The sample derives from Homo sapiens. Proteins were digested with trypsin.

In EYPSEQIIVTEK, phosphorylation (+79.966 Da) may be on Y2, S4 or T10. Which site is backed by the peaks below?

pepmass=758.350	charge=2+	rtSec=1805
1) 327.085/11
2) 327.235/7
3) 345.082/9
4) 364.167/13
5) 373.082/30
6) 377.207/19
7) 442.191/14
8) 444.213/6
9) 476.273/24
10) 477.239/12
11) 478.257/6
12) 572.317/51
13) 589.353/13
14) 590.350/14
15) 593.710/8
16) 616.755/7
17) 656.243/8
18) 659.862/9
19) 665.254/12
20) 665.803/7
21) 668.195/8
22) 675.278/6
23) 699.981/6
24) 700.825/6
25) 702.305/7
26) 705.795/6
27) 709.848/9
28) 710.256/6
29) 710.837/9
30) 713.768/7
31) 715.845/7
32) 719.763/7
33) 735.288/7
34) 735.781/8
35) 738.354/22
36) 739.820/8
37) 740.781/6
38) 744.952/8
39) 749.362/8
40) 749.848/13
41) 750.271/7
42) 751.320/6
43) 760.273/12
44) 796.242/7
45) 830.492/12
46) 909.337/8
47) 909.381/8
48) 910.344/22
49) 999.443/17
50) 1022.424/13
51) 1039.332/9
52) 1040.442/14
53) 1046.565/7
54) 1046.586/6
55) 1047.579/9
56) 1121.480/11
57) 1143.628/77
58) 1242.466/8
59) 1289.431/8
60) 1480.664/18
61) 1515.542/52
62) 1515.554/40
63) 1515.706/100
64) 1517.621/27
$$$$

The modification is on Y2: EY(+79.97)PSEQIIVTEK. It is Y2, and not S4, that fits b2 at 373.082, y10^2 at 572.317 and y10 at 1143.628. What is seen for b2 at 373.082, y10^2 at 572.317 and y10 at 1143.628 fits Y2 and does not fit T10.

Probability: 0.99
Peaks accounted for: 1515.706 p, 1143.628 y10, 572.317 y10^2, 373.082 b2, 476.273 y4, 377.207 y3, 442.191 internal-PSEQ, 1040.442 b8, 749.848 p-NH3^2, 1022.424 b8-H2O, 589.353 y5, 830.492 y7, 1121.480 b9-H2O, 345.082 a2, 668.195 b5-H2O, 749.362 p-H2O^2, 909.337 b7-H2O, 1046.565 y9, 796.242 b6-H2O